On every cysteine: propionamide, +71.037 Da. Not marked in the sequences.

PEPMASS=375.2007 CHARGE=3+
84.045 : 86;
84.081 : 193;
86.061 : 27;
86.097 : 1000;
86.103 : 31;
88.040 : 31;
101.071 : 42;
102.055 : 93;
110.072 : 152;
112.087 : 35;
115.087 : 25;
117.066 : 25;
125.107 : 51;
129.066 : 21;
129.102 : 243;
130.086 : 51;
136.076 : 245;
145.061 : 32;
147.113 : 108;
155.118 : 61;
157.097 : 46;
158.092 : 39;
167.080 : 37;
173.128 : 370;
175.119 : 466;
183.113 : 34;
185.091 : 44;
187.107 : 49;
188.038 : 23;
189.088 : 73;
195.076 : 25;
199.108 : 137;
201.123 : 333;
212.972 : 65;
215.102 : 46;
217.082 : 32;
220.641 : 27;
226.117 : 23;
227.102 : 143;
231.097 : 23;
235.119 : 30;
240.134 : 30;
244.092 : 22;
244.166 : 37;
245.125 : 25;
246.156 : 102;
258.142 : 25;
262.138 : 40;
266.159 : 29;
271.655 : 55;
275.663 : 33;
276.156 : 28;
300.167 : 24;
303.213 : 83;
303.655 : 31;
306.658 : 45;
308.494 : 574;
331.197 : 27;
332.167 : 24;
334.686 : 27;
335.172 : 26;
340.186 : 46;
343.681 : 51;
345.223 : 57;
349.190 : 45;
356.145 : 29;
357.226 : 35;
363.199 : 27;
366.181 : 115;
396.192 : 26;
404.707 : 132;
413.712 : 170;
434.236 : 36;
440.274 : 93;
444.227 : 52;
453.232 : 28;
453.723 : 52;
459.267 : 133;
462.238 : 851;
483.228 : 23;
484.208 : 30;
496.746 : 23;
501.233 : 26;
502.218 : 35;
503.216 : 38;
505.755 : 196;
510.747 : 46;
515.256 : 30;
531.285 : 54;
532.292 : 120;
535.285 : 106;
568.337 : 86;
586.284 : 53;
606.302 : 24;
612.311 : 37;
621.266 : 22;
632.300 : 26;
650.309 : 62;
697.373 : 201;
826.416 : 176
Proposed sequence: LSPEEQHKR (almost certain)
Modified residues: none
Molecular formula: C47H78N16O16
Bonds covered: 8 of 8
From protein: Reticulocalbin-2 (RCN2, Q0VCQ9)
Residues: 57-65
Precursor neutral mass: 1122.580 Da
Residues the ladder does not order: none
Matched peaks:
  175.119 y1
  303.213 y2
  440.274 y3
  220.641 y3^2+
  568.337 y4
  697.373 y5
  349.190 y5^2+
  826.416 y6
  413.712 y6^2+
  462.238 y7^2+
  308.494 y7^3+
  505.755 y8^2+
  201.123 b2
  158.092 y1-NH3
  276.156 y4-NH3^2+
  340.186 y5-H2O^2+
  404.707 y6-H2O^2+
  453.232 y7-H2O^2+
  453.723 y7-NH3^2+
  496.746 y8-H2O^2+
  183.113 b2-H2O
  173.128 a2
  157.097 int. SP-CO
  167.080 int. SP-H2O
  185.091 int. SP
  199.108 int. PE-CO
  227.102 int. PE
  266.159 int. HK
  356.145 int. PEE
  621.266 int. PEEQH
  84.045 imm. E-H2O
  84.081 imm. K-NH3
  86.097 imm. L/I
  101.071 imm. Q
  102.055 imm. E
  110.072 imm. H
  112.087 imm. R-NH3
Likely also present: VDTASTR [z=2] - b2 215.102, y3 363.199, y4 434.236, y5 535.285, y6 650.309

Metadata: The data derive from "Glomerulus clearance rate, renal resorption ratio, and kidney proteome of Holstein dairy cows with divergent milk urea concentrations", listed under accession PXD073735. organism=Bos taurus. The sample: strain: German Holstein; material: kidney cortex and medulla; medium: total mixed ration, 15% crude protein. Proteins were subjected to digestion with trypsin. Recorded on Q Exactive HF.